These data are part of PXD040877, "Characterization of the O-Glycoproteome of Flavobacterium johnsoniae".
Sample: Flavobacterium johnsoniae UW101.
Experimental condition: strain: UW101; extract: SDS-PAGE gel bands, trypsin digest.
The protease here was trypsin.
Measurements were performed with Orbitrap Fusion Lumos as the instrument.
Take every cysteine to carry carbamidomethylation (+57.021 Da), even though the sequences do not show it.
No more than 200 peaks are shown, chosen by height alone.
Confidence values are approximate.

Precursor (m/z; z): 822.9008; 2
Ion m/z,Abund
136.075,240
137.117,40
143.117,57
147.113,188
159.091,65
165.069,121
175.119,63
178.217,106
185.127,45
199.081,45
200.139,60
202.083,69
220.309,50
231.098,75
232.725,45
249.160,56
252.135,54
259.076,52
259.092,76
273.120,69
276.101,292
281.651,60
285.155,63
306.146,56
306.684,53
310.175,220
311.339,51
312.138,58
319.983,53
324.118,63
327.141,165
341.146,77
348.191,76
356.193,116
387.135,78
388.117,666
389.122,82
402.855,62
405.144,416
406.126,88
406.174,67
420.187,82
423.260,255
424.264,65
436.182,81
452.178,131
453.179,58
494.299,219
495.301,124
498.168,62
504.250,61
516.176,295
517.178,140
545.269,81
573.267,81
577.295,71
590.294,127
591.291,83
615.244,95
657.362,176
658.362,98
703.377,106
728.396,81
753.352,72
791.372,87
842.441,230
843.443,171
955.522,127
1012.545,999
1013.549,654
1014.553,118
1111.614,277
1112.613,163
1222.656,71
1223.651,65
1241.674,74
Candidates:
1. EEM[Oxidation]QVGINAYALYK | 99%
Elemental formula: C73H113N17O24S | Precursor mass error: +0.3 ppm | Cleavages seen: 12 of 13 | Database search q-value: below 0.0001 | Protein: 4Fe-4S ferredoxin, iron-sulfur binding domain protein (Fjoh_1635, A5FJF2) | Protein positions: 658-671 | Organism: Flavobacterium johnsoniae | Order taken from the database: none
Assignments: 136.075 imm(Y) | 147.113 y1 | 185.127 internal-AL | 231.098 a2 | 259.092 b2 | 276.101 internal-M[Oxidation]Q | 285.155 internal-QVG | 306.146 internal-AYA | 310.175 y2 | 348.191 internal-YAL | 356.193 internal-GINA | 387.135 internal-EM[Oxidation]Q-H2O | 388.117 b3-H2O | 389.122 b3-H2O iso1 | 405.144 internal-EM[Oxidation]Q | 406.126 b3 | 420.187 internal-NAYA | 423.260 y3 | 424.264 y3 iso1 | 494.299 y4 | 495.301 y4 iso1 | 516.176 b4-H2O | 517.178 b4-H2O iso1 | 615.244 b5-H2O | 657.362 y5 | 658.362 y5 iso1 | 728.396 y6 | 842.441 y7 | 843.443 y7 iso1 | 955.522 y8 | 1012.545 y9 | 1013.549 y9 iso1 | 1014.553 y9 iso2 | 1111.614 y10 | 1112.613 y10 iso1 | 1222.656 y11-NH3 | 1223.651 y11-NH3 iso1